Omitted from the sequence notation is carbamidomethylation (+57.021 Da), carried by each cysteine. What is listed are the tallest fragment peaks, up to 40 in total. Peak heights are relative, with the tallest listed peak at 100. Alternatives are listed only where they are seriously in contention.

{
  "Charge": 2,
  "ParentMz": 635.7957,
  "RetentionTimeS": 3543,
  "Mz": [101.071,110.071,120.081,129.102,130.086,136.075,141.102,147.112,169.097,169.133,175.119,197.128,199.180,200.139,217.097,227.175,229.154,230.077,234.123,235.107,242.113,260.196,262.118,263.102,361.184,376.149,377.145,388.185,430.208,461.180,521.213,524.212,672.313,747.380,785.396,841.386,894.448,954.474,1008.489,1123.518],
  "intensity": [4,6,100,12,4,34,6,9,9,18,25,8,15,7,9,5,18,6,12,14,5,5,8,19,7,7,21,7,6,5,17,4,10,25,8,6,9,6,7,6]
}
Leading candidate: FDNFIICADR (99%)
Formula: C56H83N15O17S | Matched intensity: 59% | Bonds covered: 7 of 9 | Taxon: Homo sapiens | Order not shown by the fragments: A8-D9
Ions assigned:
mz,ion
120.081,F immonium
175.119,y1
747.380,y6
377.145,b3
263.102,b2
521.213,y4
199.180,internal II-28
235.107,a2
234.123,internal NF-28
894.448,y7
262.118,internal NF
361.184,y3
1008.489,y8
230.077,internal DN
1123.518,y9
227.175,internal II
524.212,b4

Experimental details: The sample was sourced from Homo sapiens. Conditions of this sample: clinical group: rheumatoid arthritis; material: CD14+ monocytes; treatment: tocilizumab; time: 4 months; method: LC-MS/MS Q Exactive. MS/MS fragmentation: HCD.